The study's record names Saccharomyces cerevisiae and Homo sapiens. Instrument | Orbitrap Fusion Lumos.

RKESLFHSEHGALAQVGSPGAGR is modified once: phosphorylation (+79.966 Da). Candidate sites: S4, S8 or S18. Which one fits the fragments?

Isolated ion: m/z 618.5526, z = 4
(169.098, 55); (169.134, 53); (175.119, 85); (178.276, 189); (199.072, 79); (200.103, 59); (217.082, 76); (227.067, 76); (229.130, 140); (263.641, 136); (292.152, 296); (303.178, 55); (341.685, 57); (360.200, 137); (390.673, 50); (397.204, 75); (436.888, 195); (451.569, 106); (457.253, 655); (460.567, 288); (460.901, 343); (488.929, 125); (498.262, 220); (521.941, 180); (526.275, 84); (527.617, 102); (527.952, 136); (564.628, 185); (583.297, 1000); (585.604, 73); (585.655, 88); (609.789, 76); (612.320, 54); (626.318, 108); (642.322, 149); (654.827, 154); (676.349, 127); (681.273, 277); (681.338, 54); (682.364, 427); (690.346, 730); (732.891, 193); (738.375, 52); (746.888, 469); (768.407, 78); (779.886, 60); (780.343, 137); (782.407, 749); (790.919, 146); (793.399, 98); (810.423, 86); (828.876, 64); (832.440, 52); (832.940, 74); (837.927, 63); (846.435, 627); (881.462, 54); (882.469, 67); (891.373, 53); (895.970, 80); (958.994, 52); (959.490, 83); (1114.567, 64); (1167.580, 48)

S18 is the site: RKESLFHSEHGALAQVGS[Phospho]PGAGR. The evidence from b12²⁺ at 690.346, b14²⁺ at 782.407 and b15²⁺ at 846.435 fits S18 and not S8. The ions b12²⁺ at 690.346, b14²⁺ at 782.407 and b15²⁺ at 846.435 fit S18 and not S4.

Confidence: 99%
Labelled peaks:
y1 175.119
y3 303.178
y4 360.200
y5 457.253
y5²⁺ 229.130
y7 681.273
y8 780.343
y8²⁺ 390.673
b9 1114.567
b10²⁺ 626.318
b11²⁺ 654.827
b11³⁺ 436.888
b12²⁺ 690.346
b12³⁺ 460.567
b13²⁺ 746.888
b13³⁺ 498.262
b14²⁺ 782.407
b14³⁺ 521.941
b15²⁺ 846.435
b15³⁺ 564.628
b16²⁺ 895.970
y6-H3PO4 526.275
y6-H3PO4²⁺ 263.641
y7-H3PO4 583.297
y7-H3PO4²⁺ 292.152
y8-H3PO4 682.364
y8-H3PO4²⁺ 341.685
y9-H3PO4 810.423
y9-NH3 891.373
b7-NH3 881.462
b12-H2O²⁺ 681.338
b13-NH3²⁺ 738.375
b15-NH3²⁺ 837.927
b18-H3PO4²⁺ 958.994
ES-H2O internal 199.072
AQ internal 200.103
ES internal 217.082
b12³⁺+i 460.901
b18-H3PO4²⁺+i 959.490